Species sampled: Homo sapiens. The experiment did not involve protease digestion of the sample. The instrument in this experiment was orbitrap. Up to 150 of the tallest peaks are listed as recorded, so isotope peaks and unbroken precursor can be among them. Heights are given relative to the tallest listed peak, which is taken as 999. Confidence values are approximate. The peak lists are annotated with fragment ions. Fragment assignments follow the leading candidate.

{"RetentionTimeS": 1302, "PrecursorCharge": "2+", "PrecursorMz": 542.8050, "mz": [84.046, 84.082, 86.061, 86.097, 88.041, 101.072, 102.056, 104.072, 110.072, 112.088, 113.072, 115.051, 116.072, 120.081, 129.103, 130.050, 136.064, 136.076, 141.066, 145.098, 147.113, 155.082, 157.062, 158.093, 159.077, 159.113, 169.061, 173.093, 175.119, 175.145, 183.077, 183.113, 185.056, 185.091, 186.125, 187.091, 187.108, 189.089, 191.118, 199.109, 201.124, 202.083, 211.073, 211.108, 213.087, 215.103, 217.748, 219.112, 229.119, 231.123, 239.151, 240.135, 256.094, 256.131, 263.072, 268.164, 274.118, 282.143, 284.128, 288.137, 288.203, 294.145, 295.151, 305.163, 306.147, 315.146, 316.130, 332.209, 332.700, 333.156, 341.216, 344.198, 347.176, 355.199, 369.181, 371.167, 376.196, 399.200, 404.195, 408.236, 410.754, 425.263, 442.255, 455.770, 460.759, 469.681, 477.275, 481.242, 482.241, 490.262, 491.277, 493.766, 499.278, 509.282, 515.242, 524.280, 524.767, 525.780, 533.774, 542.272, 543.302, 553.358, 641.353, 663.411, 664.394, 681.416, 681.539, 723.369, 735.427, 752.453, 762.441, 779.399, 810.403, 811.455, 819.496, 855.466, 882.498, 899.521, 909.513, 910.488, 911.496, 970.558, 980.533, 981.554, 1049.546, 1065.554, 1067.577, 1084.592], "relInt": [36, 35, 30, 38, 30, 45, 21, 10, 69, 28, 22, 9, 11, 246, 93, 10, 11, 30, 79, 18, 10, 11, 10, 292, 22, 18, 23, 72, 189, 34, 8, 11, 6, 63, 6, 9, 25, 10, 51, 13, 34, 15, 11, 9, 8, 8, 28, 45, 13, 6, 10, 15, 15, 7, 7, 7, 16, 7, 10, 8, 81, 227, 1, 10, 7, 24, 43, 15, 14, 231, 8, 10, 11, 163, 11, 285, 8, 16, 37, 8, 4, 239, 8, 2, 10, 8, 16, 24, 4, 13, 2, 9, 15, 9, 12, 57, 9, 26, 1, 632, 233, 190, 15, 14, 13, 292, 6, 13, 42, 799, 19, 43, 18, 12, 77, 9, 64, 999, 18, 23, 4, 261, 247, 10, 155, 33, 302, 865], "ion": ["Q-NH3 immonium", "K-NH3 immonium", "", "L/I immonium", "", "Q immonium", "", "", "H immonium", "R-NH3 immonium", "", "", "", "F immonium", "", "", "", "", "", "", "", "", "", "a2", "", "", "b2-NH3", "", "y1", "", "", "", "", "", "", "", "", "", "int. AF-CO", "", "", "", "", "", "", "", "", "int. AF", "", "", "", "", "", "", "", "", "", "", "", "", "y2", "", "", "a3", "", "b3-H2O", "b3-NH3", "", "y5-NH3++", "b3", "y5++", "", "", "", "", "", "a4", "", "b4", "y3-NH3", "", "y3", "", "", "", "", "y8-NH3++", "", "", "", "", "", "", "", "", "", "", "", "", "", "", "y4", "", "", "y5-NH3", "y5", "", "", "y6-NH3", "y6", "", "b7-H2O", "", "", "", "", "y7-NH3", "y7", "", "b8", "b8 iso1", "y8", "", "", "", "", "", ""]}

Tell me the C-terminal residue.
Arginine, symbol R.

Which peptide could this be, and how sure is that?
NAFAQKHLR (confidence 99%)

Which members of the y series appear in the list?
y1, y2, y3, y4, y5, y6, y7 and y8.

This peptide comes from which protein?
Engulfment and cell motility protein 2 (ELMO2, Q96JJ3), residues 256 to 264.

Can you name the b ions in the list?
b3, b4 and b8.

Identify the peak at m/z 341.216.
m/z 341.216 is labelled y5++, which refers to the last 5 residues (QKHLR), charge 2+.